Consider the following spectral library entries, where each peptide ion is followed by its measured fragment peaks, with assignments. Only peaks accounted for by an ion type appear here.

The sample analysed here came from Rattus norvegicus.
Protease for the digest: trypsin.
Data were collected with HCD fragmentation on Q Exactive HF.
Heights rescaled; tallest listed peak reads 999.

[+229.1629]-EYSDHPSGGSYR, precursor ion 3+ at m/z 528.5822
110.072	899	imm. H
112.087	51	imm. R-NH3
136.075	73	imm. Y
157.098	85	PS-CO internal
158.092	82	y1-NH3
175.119	221	y1
185.092	61	PS internal
230.171	235	whole tag
235.118	34	HP internal
359.212	62	b1
362.176	296	y7²⁺
408.196	50	y3-NH3
431.202	125	b5²⁺
522.284	50	b2
539.258	226	y5
608.280	41	y6-H2O
609.301	37	b3
626.289	435	y6
705.329	57	y7-H2O
706.320	52	b4-H2O
723.343	649	y7
724.339	999	b4
833.401	86	a5
843.379	43	b5-H2O
861.398	154	b5
Posterior probability: 99%